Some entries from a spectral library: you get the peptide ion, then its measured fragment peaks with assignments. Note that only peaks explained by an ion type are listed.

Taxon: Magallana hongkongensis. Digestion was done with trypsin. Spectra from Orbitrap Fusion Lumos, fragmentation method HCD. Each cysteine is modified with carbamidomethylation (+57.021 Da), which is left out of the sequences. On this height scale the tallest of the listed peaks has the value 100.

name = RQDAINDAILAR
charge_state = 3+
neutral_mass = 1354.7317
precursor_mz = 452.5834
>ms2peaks
[157.133]=23.6 (int AI-CO);
[158.092]=4.1 (y(1)-NH3);
[175.119]=37.1 (y(1));
[185.128]=13.9 (int AI);
[228.135]=3.9 (int IN);
[229.130]=7.2 (y(2)-NH3);
[230.077]=12.6 (int ND);
[236.666]=4.1 (y(4)++);
[246.156]=27.6 (y(2));
[285.167]=4.8 (b(2));
[342.215]=6.5 (y(3)-NH3);
[359.240]=85.0 (y(3));
[400.193]=39.4 (b(3));
[407.196]=9.8 (b(7)++);
[471.231]=100.0 (b(4));
[472.324]=88.2 (y(4));
[543.361]=41.2 (y(5));
[556.319]=11.7 (a(5));
[584.316]=56.0 (b(5));
[658.388]=31.7 (y(6));
[698.357]=15.6 (b(6));
[772.430]=21.8 (y(7));
[796.359]=23.5 (b(7)-NH3);
[813.384]=54.0 (b(7));
[867.394]=11.8 (b(8)-NH3);
[884.419]=13.5 (b(8))
Certainty: 0.99

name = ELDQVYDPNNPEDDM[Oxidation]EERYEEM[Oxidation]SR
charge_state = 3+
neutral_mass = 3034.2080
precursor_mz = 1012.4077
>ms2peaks
[215.139]=14.5 (a(2));
[225.123]=8.4 (b(2)-H2O);
[243.134]=6.3 (b(2));
[244.092]=27.1 (int DQ);
[340.150]=19.1 (b(3)-H2O);
[343.161]=6.2 (int DQV);
[357.177]=16.5 (int LDQ);
[358.161]=3.7 (b(3));
[468.209]=17.2 (b(4)-H2O);
[486.219]=13.0 (b(4));
[557.293]=6.6 (a(5));
[567.277]=11.8 (b(5)-H2O);
[585.287]=11.9 (b(5));
[664.282]=3.3 (y(10)-CH4SO++);
[667.267]=4.7 (y(5));
[696.281]=6.3 (y(10)++);
[721.795]=4.5 (y(11)-CH4SO++);
[753.795]=6.7 (y(11)++);
[892.357]=9.9 (y(14)-CH4SO++);
[924.355]=12.9 (y(14)++);
[949.381]=4.1 (y(15)-CH4SO++);
[981.374]=3.6 (y(15)++);
[1038.398]=3.5 (y(16)++);
[1054.925]=100.0 (y(17)-CH4SO++);
[1077.922]=5.3 (y(17)-H2O++);
[1078.418]=10.4 (y(17)-NH3++);
[1086.924]=81.5 (y(17)++);
[1112.439]=17.2 (y(18)-CH4SO++);
[1135.929]=5.6 (y(18)-NH3++);
[1144.437]=16.6 (y(18)++);
[1193.969]=35.6 (y(19)-CH4SO++);
[1225.969]=35.7 (y(19)++);
[1243.505]=12.6 (y(20)-CH4SO++);
[1275.506]=8.2 (y(20)++);
[1327.554]=3.3 (y(10)-CH4SO);
[1442.579]=3.0 (y(11)-CH4SO)
Certainty: 0.99

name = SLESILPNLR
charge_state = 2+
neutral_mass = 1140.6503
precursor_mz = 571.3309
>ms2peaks
[173.128]=94.4 (a(2));
[175.119]=11.1 (y(1));
[183.113]=3.3 (b(2)-H2O);
[183.149]=4.2 (int LP-CO);
[199.071]=3.7 (int ES-H2O);
[201.123]=54.7 (b(2));
[211.144]=3.7 (int LP);
[215.138]=3.3 (int LE-CO);
[217.082]=3.9 (int ES);
[243.134]=5.1 (int LE);
[312.155]=12.5 (b(3)-H2O);
[325.187]=4.9 (int LPN);
[330.165]=12.0 (b(3));
[385.219]=3.7 (y(3)-NH3);
[399.187]=16.0 (b(4)-H2O);
[417.197]=7.0 (b(4));
[482.271]=8.6 (y(4)-NH3);
[499.298]=100.0 (y(4));
[512.272]=7.6 (b(5)-H2O);
[612.382]=64.6 (y(5));
[725.466]=28.5 (y(6));
[812.498]=70.7 (y(7));
[923.529]=10.8 (y(8)-H2O);
[941.539]=55.4 (y(8))
Certainty: 0.99

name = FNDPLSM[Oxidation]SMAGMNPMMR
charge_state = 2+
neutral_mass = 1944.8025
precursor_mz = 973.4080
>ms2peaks
[175.119]=20.8 (y(1));
[183.149]=29.1 (int PL-CO);
[201.123]=8.3 (int LS);
[211.144]=15.8 (int PL);
[213.086]=10.0 (int DP);
[230.077]=6.9 (int ND);
[235.074]=8.5 (int SM[Oxidation]);
[245.093]=6.0 (b(2)-NH3);
[262.118]=9.0 (b(2));
[280.165]=7.7 (int PLS-H2O);
[298.176]=13.8 (int PLS);
[306.159]=11.6 (y(2));
[326.171]=10.4 (int DPL);
[360.120]=8.4 (b(3)-NH3);
[377.145]=30.7 (b(3));
[445.210]=10.5 (int PLSM[Oxidation]);
[457.170]=8.8 (b(4)-NH3);
[474.198]=8.7 (b(4));
[534.252]=68.1 (y(4));
[587.283]=8.6 (b(5));
[631.269]=7.9 (y(5)-NH3);
[648.296]=31.5 (y(5));
[674.310]=10.1 (b(6));
[753.338]=10.4 (y(14)-CH4SO++);
[776.338]=12.2 (y(14)-H2O++);
[779.336]=13.5 (y(6));
[785.339]=42.9 (y(14)++);
[836.356]=100.0 (y(7));
[907.394]=96.9 (y(8));
[1038.434]=46.1 (y(9));
[1110.460]=6.7 (b(10));
[1125.465]=91.6 (y(10));
[1208.501]=35.6 (y(11)-CH4SO);
[1272.501]=33.5 (y(11));
[1295.535]=86.0 (y(12)-CH4SO);
[1341.523]=8.3 (y(12)-H2O);
[1359.532]=74.8 (y(12));
[1408.617]=14.3 (y(13)-CH4SO);
[1472.621]=11.5 (y(13));
[1505.676]=24.0 (y(14)-CH4SO);
[1569.669]=17.7 (y(14))
Certainty: 0.99

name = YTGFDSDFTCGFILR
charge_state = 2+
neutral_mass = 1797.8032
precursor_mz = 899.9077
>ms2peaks
[175.119]=20.3 (y(1));
[177.102]=12.7 (int GF-CO);
[205.097]=7.7 (int GF);
[237.123]=36.9 (a(2));
[247.108]=12.0 (b(2)-H2O);
[265.118]=24.5 (b(2));
[288.203]=16.7 (y(2));
[304.129]=36.0 (b(3)-H2O);
[306.145]=8.3 (int TGF);
[320.124]=10.8 (int GFD);
[322.140]=13.2 (b(3));
[401.286]=13.0 (y(3));
[421.171]=9.6 (int TGFD);
[584.234]=7.3 (b(5));
[605.377]=30.3 (y(5));
[765.408]=45.1 (y(6));
[866.455]=73.4 (y(7));
[1013.524]=79.4 (y(8));
[1128.549]=51.7 (y(9));
[1215.582]=95.2 (y(10));
[1312.600]=10.1 (y(11)-H2O);
[1330.608]=100.0 (y(11));
[1477.675]=17.8 (y(12));
[1534.698]=58.7 (y(13))
Certainty: 0.99

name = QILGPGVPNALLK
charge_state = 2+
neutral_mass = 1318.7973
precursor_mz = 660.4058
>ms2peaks
[129.102]=16.8 (y(1)-H2O);
[147.113]=8.1 (y(1));
[212.103]=11.6 (int GPG);
[214.155]=92.9 (a(2));
[224.139]=17.0 (b(2)-H2O);
[242.150]=42.4 (b(2));
[254.150]=11.7 (int PGV);
[260.197]=7.7 (y(2));
[283.140]=15.5 (int PNA);
[311.171]=7.4 (int VPN);
[337.223]=8.6 (b(3)-H2O);
[338.207]=10.5 (b(3)-NH3);
[355.234]=10.4 (b(3));
[396.224]=15.1 (int PNAL);
[454.781]=18.8 (y(9)++);
[509.306]=7.5 (b(5));
[647.383]=8.4 (b(7)-H2O);
[651.398]=27.4 (p-H2O++);
[655.412]=100.0 (y(6));
[811.499]=11.6 (y(8));
[908.552]=49.8 (y(9));
[929.518]=7.1 (b(10)-H2O);
[965.573]=57.9 (y(10));
[1043.583]=13.2 (b(11)-NH3);
[1078.656]=48.0 (y(11))
Certainty: 0.99